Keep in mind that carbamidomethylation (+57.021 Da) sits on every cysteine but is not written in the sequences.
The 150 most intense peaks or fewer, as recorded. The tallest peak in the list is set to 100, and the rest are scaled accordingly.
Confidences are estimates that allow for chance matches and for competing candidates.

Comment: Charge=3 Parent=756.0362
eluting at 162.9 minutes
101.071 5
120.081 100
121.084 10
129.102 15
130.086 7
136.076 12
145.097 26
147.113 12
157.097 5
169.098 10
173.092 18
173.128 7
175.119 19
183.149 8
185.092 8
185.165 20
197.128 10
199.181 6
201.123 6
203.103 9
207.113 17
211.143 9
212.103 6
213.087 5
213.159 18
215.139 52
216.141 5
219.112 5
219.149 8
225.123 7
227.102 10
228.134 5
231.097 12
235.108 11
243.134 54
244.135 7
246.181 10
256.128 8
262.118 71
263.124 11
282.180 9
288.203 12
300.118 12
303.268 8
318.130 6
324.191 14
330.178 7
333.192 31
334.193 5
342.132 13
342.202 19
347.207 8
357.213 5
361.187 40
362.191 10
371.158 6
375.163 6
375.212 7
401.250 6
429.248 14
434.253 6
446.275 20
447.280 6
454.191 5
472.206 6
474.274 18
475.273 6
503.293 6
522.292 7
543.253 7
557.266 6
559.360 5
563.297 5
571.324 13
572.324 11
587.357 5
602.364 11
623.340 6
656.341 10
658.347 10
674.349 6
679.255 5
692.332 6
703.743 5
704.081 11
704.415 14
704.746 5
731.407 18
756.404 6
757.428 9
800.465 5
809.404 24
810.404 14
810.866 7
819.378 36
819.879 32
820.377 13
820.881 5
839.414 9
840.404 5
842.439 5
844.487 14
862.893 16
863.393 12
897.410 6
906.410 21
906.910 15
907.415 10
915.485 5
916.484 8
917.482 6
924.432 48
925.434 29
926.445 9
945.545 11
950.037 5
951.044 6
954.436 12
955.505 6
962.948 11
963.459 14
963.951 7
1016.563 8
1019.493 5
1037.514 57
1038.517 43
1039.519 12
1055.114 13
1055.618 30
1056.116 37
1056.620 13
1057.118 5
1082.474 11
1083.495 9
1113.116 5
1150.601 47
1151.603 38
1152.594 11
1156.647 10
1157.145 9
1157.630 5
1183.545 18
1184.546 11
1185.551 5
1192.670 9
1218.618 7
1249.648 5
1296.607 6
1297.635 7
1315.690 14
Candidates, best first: {"ELVLSSPEDLTQDFEEMKR": "very high"}
Elemental formula: C97H156N24O36S
Precursor mass error: +1.5 ppm
Cleavages seen: 12 of 18
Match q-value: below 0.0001
Precursor neutral mass: 2265.087 Da
Marked peaks: 175.119 y1, 434.253 y3, 563.297 y4, 692.332 y5, 839.414 y6, 954.436 y7, 1183.545 y9, 819.378 y13 2+, 862.893 y14 2+, 906.410 y15 2+, 962.948 y16 2+, 243.134 b2, 342.202 b3, 810.866 y13-NH3 2+, 897.410 y15-H2O 2+, 225.123 b2-H2O, 324.191 b3-H2O, 215.139 a2, 342.132 int PED, 101.071 Q immonium, 120.081 F immonium, 121.084 F immonium isotope, 216.141 a2 isotope, 244.135 b2 isotope, 819.879 y13 2+ isotope, 820.377 y13 2+ 2nd isotope, 820.881 y13 2+ 3rd isotope, 863.393 y14 2+ isotope, 906.910 y15 2+ isotope, 907.415 y15 2+ 2nd isotope, 1184.546 y9 isotope, 1185.551 y9 2nd isotope
Further peaks fit a co-eluting peptide: GGFVLLDGETFEVK [z=2] - 147.113 y1, 246.181 y2, 262.118 b3, 361.187 b4, 474.274 b5, 522.292 y4, 587.357 b6, 623.340 y5, 809.404 y7, 924.432 y8, 1037.514 y9, 1150.601 y10

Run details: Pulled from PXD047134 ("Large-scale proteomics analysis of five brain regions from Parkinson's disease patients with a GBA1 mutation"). In terms of species, the sample is from Homo sapiens. Sample conditions: material: brain tissue; clinical group: control. Proteins were proteolysed with trypsin. Instrument: Q Exactive HF (fragmentation by HCD).